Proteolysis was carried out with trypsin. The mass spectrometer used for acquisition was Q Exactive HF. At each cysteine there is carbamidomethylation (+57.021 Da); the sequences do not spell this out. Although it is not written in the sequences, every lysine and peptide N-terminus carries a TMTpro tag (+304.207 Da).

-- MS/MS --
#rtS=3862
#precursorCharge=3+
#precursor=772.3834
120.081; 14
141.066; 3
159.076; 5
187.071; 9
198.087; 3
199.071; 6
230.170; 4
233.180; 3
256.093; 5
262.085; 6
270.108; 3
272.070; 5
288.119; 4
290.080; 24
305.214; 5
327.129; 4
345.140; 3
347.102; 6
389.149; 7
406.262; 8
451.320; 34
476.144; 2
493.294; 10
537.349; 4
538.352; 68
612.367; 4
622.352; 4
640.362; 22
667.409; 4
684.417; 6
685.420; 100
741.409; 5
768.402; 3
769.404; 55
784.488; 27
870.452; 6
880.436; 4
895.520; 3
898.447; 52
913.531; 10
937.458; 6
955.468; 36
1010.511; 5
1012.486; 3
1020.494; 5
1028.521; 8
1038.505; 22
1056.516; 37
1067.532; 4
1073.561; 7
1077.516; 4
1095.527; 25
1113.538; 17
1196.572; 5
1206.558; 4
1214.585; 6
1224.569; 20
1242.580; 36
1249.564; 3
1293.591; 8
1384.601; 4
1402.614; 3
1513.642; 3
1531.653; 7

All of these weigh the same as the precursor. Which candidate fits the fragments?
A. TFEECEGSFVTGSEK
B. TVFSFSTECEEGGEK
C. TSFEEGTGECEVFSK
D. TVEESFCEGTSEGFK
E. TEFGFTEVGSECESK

C
Matched ions (b and y): 2 for A, 2 for B, 17 for C, 2 for D and 3 for E.

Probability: 99%
Peak annotations:
| m/z | ion |
|---|---|
| 120.081 | imm(F) |
| 141.066 | int GT-H2O |
| 159.076 | int GT |
| 187.071 | int EG |
| 262.085 | int EC-CO |
| 270.108 | int EGT-H2O |
| 272.070 | int EC-H2O |
| 288.119 | int EGT |
| 290.080 | int EC |
| 305.214 | intact tag |
| 345.140 | int EGTG |
| 347.102 | int GEC |
| 389.149 | int CEV |
| 406.262 | b1 |
| 451.320 | y1 |
| 476.144 | int GECE |
| 493.294 | b2 |
| 538.352 | y2 |
| 612.367 | a3 |
| 622.352 | b3-H2O |
| 640.362 | b3 |
| 667.409 | y3-H2O |
| 685.420 | y3 |
| 741.409 | a4 |
| 769.404 | b4 |
| 784.488 | y4 |
| 870.452 | a5 |
| 880.436 | b5-H2O |
| 895.520 | y5-H2O |
| 898.447 | b5 |
| 913.531 | y5 |
| 937.458 | b6-H2O |
| 955.468 | b6 |
| 1028.521 | a7 |
| 1038.505 | b7-H2O |
| 1056.516 | b7 |
| 1073.561 | y6 |
| 1095.527 | b8-H2O |
| 1113.538 | b8 |
| 1214.585 | a9 |
| 1224.569 | b9-H2O |
| 1242.580 | b9 |
| 1384.601 | b10-H2O |
| 1402.614 | b10 |
| 1513.642 | b11-H2O |
| 1531.653 | b11 |